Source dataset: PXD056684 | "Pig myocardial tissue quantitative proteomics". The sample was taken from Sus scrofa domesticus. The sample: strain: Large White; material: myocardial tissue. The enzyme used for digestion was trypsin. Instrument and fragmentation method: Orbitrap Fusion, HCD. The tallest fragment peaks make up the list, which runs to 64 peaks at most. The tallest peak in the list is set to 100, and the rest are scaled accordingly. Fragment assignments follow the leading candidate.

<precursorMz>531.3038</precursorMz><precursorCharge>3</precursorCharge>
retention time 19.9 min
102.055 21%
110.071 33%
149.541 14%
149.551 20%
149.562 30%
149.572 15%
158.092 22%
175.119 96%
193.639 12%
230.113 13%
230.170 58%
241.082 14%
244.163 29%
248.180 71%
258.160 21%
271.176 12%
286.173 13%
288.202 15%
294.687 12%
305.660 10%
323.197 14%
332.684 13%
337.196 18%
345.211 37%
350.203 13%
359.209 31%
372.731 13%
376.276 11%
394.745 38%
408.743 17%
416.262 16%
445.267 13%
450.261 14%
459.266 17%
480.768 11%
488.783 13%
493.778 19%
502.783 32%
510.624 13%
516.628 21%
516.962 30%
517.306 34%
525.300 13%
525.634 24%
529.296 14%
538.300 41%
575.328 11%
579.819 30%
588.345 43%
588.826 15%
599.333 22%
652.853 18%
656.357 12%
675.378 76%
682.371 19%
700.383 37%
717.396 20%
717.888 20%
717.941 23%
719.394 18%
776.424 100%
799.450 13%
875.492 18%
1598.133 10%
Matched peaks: [(776.42, "y7"), (175.12, "y1"), (675.38, "y6"), (230.17, "whole tag"), (588.35, "y5"), (538.30, "b8++"), (700.38, "b4-NH3"), (517.31, "y4"), (502.78, "b7++"), (359.21, "b4++"), (579.82, "b9-H2O++"), (525.63, "prec-NH3+++"), (158.09, "y1-NH3"), (599.33, "b3-NH3"), (102.06, "imm(E)"), (258.16, "b2++"), (493.78, "b7-H2O++"), (875.49, "y8"), (652.85, "b10++"), (408.74, "b5++"), (459.27, "b6++"), (416.26, "y3"), (588.83, "b9++"), (288.20, "y2"), (450.26, "b6-H2O++"), (529.30, "b8-H2O++"), (350.20, "b4-H2O++"), (525.30, "prec-H2O+++"), (799.45, "b5-NH3"), (230.11, "int. TQ"), (271.18, "y2-NH3"), (193.64, "b1++")]
Top candidate: (+229.16)-RETTVTSATQIR
Assignment confidence: very strong
Precursor error: +0.2 ppm
Explained intensity: 59%
Bond coverage: 10 of 11
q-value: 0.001
Measured neutral mass: 1590.890 Da